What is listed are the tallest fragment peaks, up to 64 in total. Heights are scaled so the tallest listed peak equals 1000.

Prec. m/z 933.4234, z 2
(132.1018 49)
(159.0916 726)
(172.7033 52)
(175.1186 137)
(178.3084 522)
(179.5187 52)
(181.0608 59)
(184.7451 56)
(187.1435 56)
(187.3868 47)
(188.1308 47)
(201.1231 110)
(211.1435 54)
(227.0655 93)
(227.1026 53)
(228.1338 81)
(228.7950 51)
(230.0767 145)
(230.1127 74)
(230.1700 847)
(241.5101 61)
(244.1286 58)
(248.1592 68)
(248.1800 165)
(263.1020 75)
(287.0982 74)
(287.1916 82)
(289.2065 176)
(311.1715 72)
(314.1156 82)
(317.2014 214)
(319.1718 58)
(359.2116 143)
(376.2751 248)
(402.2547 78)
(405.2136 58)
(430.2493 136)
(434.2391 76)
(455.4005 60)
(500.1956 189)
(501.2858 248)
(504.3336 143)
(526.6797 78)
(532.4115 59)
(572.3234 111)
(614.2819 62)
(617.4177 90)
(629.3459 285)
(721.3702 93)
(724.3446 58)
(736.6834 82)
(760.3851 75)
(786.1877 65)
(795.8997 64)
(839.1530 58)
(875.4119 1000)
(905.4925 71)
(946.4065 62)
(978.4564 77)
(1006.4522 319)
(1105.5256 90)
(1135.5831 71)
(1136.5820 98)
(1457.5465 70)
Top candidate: (tmt)-EAAQMDMVNDGVEDL - very high
Formula: C73[13C]4H125N18[15N]O30S2; Calculated monoisotopic mass: 1864.8386 Da; Cleavages seen: 9 of 14; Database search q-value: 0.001; Source protein: Glutathione S-transferase P 1 (Gstp1, P19157); Residues: 86-100; Taxon: Mus musculus; Measured neutral mass: 1864.832 Da; Stretches of unproven order: N9-D14
Matched peaks: 132.1018 y1, 359.2116 b1, 430.2493 b2, 501.2858 b3, 629.3459 b4, 760.3851 b5, 875.4119 b6, 1006.4522 b7, 1105.5256 b8, 402.2547 a2, 978.4564 a7, 287.0982 internal NDG, 230.1700 intact tag

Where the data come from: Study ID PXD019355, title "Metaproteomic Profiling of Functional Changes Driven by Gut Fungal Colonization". This one is from Mus musculus. Jejunal tissue lysed by bead-beating, trypsin digested, TMT 6-plex labelled, C18 nanoLC 120 min gradient, Orbitrap Fusion Lumos with MS2 and MS3 (SPS) acquisition. Recorded for this sample: material: jejunal tissue. Enzyme used for proteolysis: trypsin. Instrument and fragmentation method: Orbitrap Fusion Lumos, HCD.